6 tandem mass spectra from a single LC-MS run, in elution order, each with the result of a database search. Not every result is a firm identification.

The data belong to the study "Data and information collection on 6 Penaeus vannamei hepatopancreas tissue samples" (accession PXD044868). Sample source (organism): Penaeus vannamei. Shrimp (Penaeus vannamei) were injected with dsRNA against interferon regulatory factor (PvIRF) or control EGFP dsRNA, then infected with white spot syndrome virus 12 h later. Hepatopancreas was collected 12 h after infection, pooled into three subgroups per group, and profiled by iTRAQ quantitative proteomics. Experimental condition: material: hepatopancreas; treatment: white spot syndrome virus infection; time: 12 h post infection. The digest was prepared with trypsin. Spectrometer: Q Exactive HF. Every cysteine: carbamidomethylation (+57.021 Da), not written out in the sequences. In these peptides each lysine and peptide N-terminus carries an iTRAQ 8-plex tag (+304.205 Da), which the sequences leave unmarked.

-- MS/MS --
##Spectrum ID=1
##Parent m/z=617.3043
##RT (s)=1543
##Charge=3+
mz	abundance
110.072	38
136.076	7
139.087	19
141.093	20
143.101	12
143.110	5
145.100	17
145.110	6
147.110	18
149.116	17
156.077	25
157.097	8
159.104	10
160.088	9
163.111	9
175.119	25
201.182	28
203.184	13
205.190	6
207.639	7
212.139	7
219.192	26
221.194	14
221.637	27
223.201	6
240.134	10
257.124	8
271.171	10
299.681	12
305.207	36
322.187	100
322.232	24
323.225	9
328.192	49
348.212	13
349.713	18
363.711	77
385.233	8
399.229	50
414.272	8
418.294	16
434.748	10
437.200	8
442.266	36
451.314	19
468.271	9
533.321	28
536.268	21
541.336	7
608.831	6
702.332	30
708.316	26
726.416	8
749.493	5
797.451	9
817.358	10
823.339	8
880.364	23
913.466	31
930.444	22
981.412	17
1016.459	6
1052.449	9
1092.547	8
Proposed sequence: HVGGAAATGDGDVMMR picked at isotope +1 (high)
Modifications: only the fixed ones
Bond coverage: 13 of 15
Peak labels: y1 175.119, y3 437.200, y4 536.268, y6 708.316, y7 823.339, y8 880.364, y9 981.412, y10 1052.449, b1 442.266, b1 2+ 221.637, b2 541.336, b2 2+ 271.171, b3 2+ 299.681, b4 2+ 328.192, b5 726.416, b5 2+ 363.711, b6 797.451, b6 2+ 399.229, b7 2+ 434.748, a1 414.272, internal VG 157.097, internal GGAA 257.124, H immonium 110.072

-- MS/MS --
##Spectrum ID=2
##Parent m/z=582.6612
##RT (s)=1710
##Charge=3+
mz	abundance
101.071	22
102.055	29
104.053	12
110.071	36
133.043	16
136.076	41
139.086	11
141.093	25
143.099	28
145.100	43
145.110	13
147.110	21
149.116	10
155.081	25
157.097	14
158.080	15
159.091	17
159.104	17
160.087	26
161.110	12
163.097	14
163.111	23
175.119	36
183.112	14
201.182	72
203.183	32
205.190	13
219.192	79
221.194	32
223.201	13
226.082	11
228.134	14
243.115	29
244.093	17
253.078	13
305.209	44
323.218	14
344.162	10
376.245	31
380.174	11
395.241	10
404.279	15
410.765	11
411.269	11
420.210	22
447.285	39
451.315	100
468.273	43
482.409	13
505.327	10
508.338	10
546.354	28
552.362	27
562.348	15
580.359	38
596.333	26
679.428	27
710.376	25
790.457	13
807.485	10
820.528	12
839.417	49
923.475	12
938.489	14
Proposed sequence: YQNEVQVEK picked at isotope +1 (high)
Modifications: only the fixed ones
Bond coverage: 8 of 8
Peak labels: y1 451.315, y2 580.359, y3 679.428, y4 807.485, b1 468.273, b2 596.333, b3 710.376, b4 839.417, b5 938.489, y2-H2O 562.348, y4-NH3 790.457, y4-H2O 2+ 395.241, Q immonium 101.071, E immonium 102.055, Y immonium 136.076

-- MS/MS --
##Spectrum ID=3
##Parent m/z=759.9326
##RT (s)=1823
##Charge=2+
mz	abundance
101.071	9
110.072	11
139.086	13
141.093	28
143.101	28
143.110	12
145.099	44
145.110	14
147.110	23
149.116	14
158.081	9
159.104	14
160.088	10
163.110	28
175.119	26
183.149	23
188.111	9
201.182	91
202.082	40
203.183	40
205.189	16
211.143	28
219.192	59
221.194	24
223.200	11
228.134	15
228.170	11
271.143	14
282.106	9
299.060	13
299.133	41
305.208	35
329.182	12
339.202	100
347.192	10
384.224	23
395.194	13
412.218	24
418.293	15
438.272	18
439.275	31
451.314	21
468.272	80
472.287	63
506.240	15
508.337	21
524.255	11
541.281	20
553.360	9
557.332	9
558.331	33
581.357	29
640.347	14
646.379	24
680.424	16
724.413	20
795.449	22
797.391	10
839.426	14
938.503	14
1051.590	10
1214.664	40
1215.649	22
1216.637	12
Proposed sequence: YIVDSEGK (high)
Modifications: only the fixed ones
Mass error: -2.9 ppm
Bond coverage: 6 of 7
Specificity: one end was not made by the enzyme
Peak labels: y1 451.314, y2 508.337, y4 724.413, y5 839.426, y6 938.503, y7 1051.590, b1 468.272, b2 581.357, b3 680.424, b4 795.449, a2 553.360, whole tag 305.208

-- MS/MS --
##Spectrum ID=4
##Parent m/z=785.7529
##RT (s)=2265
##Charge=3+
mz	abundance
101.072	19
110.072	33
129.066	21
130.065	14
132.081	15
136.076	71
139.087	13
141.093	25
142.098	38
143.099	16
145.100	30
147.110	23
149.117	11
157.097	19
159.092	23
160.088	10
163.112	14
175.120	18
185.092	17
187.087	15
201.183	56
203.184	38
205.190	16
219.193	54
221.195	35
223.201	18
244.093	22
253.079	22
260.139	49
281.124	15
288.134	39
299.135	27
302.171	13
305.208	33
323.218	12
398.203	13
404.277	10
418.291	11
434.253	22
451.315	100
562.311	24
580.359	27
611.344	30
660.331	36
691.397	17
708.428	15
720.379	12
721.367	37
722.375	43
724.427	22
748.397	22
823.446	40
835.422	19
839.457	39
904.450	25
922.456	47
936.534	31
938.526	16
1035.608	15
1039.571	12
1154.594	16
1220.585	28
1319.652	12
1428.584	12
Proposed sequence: EQWSSPSNVVIDQEK picked at isotope +1 (high)
Modifications: only the fixed ones
Bond coverage: 12 of 14
Peak labels: y1 451.315, y2 580.359, y3 708.428, y4 823.446, y5 936.534, y6 1035.608, b1 434.253, b2 562.311, b3 748.397, b4 835.422, b5 922.456, b8 1220.585, b9 1319.652, y3-NH3 691.397, b5-H2O 904.450, internal PSN-H2O 281.124, internal PSN 299.135, internal PSNV 398.203, Q immonium 101.072, W immonium 159.092

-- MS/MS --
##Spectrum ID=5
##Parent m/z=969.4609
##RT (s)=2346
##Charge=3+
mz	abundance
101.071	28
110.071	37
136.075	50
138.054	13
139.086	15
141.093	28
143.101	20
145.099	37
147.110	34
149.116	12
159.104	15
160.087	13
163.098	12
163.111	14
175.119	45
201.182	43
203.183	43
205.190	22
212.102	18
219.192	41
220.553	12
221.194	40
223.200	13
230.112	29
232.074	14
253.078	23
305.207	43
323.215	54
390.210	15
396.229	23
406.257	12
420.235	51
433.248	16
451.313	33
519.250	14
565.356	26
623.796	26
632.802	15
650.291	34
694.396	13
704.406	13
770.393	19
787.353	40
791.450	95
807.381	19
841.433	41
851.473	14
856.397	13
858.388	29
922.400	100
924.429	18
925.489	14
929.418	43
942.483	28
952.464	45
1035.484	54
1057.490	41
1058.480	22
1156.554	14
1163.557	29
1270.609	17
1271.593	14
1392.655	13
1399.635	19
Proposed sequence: DGTNDDLQTQLENVQAAHMESQR picked at isotope +2 (high)
Modifications: only the fixed ones
Bond coverage: 17 of 22
Peak labels: y1 175.119, y3 390.210, y4 519.250, y5 650.291, y6 787.353, y7 858.388, y8 929.418, y9 1057.490, y10 1156.554, y11 1270.609, y12 1399.635, b1 420.235, b5 807.381, b6 922.400, b7 1035.484, b8 1163.557, b10 1392.655, Q immonium 101.071, H immonium 110.071

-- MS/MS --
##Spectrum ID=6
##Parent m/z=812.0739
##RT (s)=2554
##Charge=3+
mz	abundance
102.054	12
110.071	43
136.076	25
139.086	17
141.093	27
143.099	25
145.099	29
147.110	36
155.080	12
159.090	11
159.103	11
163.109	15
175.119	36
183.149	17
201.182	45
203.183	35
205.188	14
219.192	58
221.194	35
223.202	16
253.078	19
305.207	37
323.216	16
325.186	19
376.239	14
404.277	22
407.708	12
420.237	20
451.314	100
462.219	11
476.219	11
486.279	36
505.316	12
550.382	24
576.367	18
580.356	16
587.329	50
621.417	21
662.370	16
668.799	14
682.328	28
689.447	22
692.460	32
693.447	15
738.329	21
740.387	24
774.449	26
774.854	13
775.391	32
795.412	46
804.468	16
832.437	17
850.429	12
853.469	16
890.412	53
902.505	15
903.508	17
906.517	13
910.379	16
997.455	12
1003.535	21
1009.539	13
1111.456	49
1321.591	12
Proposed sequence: DLESTFESGSATQGSQLTIR picked at isotope +3 (low); alternatively DLESTFESGSATQ(deam)GSQLTIR picked at isotope +2 (very low)
Peak labels under the best match: y1 175.119, y7 774.449, y8 902.505, y9 1003.535, b1 420.237, b3 662.370, b5-H2O 832.437, E immonium 102.054, y8 M+1 903.508